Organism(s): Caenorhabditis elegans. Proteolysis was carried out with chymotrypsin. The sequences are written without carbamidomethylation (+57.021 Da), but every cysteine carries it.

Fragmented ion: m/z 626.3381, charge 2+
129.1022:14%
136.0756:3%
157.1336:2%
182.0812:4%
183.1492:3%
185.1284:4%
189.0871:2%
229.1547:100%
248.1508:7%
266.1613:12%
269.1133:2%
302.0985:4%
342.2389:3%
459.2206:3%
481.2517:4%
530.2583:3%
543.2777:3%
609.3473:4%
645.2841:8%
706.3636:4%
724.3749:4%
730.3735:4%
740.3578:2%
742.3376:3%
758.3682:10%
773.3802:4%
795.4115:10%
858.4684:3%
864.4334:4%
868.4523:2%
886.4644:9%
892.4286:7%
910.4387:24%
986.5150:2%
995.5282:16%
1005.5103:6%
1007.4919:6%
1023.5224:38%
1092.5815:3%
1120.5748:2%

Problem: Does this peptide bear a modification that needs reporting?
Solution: No, nothing to report.

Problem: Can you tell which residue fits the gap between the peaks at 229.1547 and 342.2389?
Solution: Taking the difference yields 113.0842, in agreement with leucine or isoleucine (L/I), residue mass 113.0841.

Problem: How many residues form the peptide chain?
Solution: Number of residues: 12.

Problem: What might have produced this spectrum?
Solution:
1) HKGSAKDADLPL (0.99)

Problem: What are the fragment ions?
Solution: y2 (229.1547); y3 (342.2389); y10 (986.5150); b2 (266.1613); b5 (481.2517); b6 (609.3473); b7 (724.3749); b8 (795.4115); b9 (910.4387); b10 (1023.5224); b11 (1120.5748); b2-H2O (248.1508); b7-H2O (706.3636); b9-H2O (892.4286); b10-H2O (1005.5103); a10 (995.5282); a11 (1092.5815); internal-DAD (302.0985)

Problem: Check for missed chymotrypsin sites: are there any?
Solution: None present.

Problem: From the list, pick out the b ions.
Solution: b2, b5, b6, b7, b8, b9, b10 and b11.

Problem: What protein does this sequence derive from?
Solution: Galectin (lec-5, G5EFI4), residues 74 to 85.

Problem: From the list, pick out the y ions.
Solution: y2, y3 and y10.